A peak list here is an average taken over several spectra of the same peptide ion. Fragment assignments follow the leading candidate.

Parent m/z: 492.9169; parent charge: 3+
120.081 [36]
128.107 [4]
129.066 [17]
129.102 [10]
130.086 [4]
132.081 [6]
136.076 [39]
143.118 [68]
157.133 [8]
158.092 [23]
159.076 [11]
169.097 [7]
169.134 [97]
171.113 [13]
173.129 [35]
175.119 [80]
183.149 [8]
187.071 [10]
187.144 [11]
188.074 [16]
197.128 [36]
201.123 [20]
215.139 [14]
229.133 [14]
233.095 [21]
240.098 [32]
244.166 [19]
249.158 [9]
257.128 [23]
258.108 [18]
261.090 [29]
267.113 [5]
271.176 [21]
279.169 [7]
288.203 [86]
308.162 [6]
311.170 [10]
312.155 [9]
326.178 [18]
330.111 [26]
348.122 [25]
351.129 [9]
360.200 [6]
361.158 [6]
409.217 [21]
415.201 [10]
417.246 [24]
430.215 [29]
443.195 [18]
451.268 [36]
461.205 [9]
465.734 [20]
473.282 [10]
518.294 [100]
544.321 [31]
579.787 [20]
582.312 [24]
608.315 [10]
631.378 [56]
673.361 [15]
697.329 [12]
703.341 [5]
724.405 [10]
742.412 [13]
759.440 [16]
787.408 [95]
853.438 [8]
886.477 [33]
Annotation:
| m/z | ion |
|---|---|
| 175.12 | y(1) +R |
| 288.20 | y(2) +L |
| 417.25 | y(3) +E |
| 518.29 | y(4) +T |
| 631.38 | y(5) +L |
| 759.44 | y(6) +Q |
| 261.09 | b(2) +ME |
| 348.12 | b(3) +S |
| 461.21 | b(4) +I |
| 158.09 | y(1)-NH3 |
| 271.18 | y(2)-NH3 |
| 742.41 | y(6)-NH3 |
| 330.11 | b(3)-H2O |
| 443.20 | b(4)-H2O |
| 233.10 | a(2) |
Proposed peptide: MESIEQQLTELR
Probability: 99%
PTMs: none
Intensity explained: 34%
Bonds covered: 9 of 11

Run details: The biological material was derived from Escherichia coli. Fragmentation used: HCD.